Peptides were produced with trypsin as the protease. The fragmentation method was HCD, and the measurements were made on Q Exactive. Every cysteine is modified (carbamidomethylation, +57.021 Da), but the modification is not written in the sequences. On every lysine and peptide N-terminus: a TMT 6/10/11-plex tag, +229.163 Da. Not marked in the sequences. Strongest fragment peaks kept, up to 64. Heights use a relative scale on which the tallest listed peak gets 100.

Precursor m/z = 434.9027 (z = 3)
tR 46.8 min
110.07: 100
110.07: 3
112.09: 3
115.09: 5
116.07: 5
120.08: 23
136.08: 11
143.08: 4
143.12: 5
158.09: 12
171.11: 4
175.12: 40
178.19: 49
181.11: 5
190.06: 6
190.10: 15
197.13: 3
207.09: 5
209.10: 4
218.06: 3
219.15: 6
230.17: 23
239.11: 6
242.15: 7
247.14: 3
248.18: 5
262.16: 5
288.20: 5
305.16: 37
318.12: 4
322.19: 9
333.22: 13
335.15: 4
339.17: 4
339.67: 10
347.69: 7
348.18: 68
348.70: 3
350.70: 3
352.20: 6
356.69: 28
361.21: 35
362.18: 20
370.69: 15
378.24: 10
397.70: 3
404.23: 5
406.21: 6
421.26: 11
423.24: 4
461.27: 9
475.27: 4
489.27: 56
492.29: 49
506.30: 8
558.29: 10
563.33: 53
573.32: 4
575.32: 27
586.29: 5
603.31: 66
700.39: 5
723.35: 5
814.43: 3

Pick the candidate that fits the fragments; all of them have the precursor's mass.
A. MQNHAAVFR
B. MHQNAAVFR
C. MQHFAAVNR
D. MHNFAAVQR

Best fit: A
Series b and y, matched ions: 13 for A, 8 for B, 4 for C and 2 for D.

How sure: almost certain
What each peak is:
| m/z | ion |
|---|---|
| 175.12 | y1 |
| 322.19 | y2 |
| 421.26 | y3 |
| 492.29 | y4 |
| 563.33 | y5 |
| 700.39 | y6 |
| 350.70 | y6++ |
| 814.43 | y7 |
| 361.21 | b1 |
| 489.27 | b2 |
| 603.31 | b3 |
| 370.69 | b4++ |
| 406.21 | b5++ |
| 158.09 | y1-NH3 |
| 305.16 | y2-NH3 |
| 404.23 | y3-NH3 |
| 475.27 | y4-NH3 |
| 586.29 | b3-NH3 |
| 723.35 | b4-NH3 |
| 362.18 | b4-NH3++ |
| 397.70 | b5-NH3++ |
| 333.22 | a1 |
| 461.27 | a2 |
| 575.32 | a3 |
| 115.09 | internal AA-CO |
| 143.08 | internal AA |
| 143.12 | internal AV-CO |
| 171.11 | internal AV |
| 181.11 | internal HA-CO |
| 209.10 | internal HA |
| 219.15 | internal VF-CO |
| 242.15 | internal AAV |
| 247.14 | internal VF |
| 110.07 | imm(H) |
| 112.09 | imm(R-NH3) |
| 120.08 | imm(F) |
| 230.17 | cleaved tag |